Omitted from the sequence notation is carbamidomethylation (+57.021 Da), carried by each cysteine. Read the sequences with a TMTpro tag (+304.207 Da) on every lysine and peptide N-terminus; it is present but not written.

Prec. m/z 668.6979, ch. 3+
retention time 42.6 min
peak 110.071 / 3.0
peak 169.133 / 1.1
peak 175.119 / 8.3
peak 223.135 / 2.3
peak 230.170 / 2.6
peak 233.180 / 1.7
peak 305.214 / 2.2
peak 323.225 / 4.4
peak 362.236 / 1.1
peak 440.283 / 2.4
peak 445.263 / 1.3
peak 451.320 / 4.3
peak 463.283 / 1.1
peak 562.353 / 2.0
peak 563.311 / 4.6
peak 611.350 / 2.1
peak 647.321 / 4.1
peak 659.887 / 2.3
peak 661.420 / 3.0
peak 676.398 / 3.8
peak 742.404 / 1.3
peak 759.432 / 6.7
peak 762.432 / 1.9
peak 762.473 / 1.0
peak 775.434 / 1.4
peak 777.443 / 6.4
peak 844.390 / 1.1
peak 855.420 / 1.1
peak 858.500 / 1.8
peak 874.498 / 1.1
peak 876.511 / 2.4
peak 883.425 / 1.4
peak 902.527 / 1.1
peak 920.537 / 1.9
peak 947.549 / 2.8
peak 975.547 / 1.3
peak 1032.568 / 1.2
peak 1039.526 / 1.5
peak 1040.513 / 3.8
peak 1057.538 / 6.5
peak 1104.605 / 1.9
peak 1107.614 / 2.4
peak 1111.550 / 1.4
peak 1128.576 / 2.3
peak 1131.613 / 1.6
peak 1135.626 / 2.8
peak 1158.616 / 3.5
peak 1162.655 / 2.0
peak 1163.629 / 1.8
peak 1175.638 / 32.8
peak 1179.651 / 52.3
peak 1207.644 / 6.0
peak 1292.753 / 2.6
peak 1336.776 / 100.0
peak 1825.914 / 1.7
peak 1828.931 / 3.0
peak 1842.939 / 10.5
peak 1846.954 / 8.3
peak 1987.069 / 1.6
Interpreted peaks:
175.119  y(1) +R
445.263  y(3) +NR
223.135  y(3) 2+
647.321  y(5) +SD
1057.538  y(9)
1128.576  y(10) +A
362.236  b(1) +G
563.311  b(3) +SN
676.398  b(4) +L
777.443  b(5) +T
876.511  b(6) +V
947.549  b(7) +A
844.390  y(7)-NH3
1039.526  y(9)-H2O
1040.513  y(9)-NH3
1111.550  y(10)-NH3
759.432  b(5)-H2O
858.500  b(6)-H2O
305.214  intact tag
Interpretation: GSNLTVAPVVN[Deamidated]SDNRR [high]
Modifications: deamidation on N11
Theoretical neutral mass: 2003.0721 Da
Intensity explained: 19%
Bonds covered: 9 of 15
Taxon: Rattus norvegicus

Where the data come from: The sample is from Rattus norvegicus. The proteins underwent trypsin digestion. Data acquired on Q Exactive HF.